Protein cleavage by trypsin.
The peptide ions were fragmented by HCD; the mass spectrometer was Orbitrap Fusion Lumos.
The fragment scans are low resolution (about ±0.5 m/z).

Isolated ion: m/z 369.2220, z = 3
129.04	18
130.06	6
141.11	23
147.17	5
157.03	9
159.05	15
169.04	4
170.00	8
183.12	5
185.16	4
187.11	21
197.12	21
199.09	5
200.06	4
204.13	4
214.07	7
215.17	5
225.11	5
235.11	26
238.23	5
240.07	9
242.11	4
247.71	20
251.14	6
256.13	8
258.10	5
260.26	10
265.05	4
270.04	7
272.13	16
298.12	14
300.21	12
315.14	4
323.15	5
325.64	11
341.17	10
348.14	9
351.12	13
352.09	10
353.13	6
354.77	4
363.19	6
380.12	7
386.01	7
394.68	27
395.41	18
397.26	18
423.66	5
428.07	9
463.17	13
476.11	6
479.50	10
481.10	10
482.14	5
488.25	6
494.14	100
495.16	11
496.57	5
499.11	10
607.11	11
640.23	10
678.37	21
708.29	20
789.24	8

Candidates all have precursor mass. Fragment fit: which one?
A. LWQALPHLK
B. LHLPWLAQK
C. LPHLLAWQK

The answer is A.

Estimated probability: 99%
Explained peaks:
- 129.04: y1-H2O
- 147.17: y1
- 159.05: imm W
- 247.71: y4++
- 260.26: y2
- 272.13: a2
- 300.21: b2
- 397.26: y3
- 423.66: b7++
- 428.07: b3
- 494.14: y4
- 495.16: y4 isotope
- 499.11: b4
- 678.37: y6